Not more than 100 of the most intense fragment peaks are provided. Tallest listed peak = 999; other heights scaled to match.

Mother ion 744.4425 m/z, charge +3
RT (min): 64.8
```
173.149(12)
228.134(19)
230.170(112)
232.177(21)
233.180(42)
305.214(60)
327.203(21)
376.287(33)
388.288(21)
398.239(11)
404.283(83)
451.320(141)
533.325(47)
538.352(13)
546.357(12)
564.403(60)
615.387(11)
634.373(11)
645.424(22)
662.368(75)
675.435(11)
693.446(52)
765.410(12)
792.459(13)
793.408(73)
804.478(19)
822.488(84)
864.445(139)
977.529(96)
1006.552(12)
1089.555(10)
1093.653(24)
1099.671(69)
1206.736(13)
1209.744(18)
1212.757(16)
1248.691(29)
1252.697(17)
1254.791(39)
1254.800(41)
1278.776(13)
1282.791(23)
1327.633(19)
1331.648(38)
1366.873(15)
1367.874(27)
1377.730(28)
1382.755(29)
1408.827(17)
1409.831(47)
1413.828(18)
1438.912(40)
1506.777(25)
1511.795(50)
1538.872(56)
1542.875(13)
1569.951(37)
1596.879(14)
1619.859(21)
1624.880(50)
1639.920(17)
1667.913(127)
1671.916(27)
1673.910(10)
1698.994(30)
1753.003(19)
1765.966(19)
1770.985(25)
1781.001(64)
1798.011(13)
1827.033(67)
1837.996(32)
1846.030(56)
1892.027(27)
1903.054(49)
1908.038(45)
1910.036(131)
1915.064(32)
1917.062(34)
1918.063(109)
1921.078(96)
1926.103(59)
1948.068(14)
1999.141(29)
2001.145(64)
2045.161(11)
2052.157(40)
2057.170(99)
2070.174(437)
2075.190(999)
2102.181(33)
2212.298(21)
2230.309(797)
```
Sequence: (+304.21)-VEEMAIK(+304.21)EEIK(+304.21) (99%)
Modified residues: a TMTpro tag on the N-terminus, a TMTpro tag on K7 and a TMTpro tag on K11
Bond coverage: 10 of 10
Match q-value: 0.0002
Protein match: Neurofilament medium polypeptide (Nefm, P12839)
Residues: 585-595
Protein's organism: Rattus norvegicus
Order taken from the database: none
Annotation: 305.214 cleaved tag, 376.287 a1, 404.283 b1, 451.320 y1, 533.325 b2, 564.403 y2, 634.373 a3, 662.368 b3, 675.435 y3-H2O, 693.446 y3, 765.410 a4, 793.408 b4, 804.478 y4-H2O, 822.488 y4, 864.445 b5, 977.529 b6, 1254.791 y5, 1367.874 y6, 1409.831 b7, 1438.912 y7, 1538.872 b8, 1569.951 y8, 1639.920 a9, 1667.913 b9, 1698.994 y9, 1753.003 a10, 1781.001 b10

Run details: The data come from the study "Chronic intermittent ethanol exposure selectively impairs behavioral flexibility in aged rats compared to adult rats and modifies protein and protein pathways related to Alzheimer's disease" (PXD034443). organism=Rattus norvegicus. Experimental condition: material: hippocampus; time: young adult (8 weeks old at start); tmt mix: ethanol gavage and water gavage rats; fraction: 23. The digest was prepared with trypsin. Data acquired on Q Exactive HF.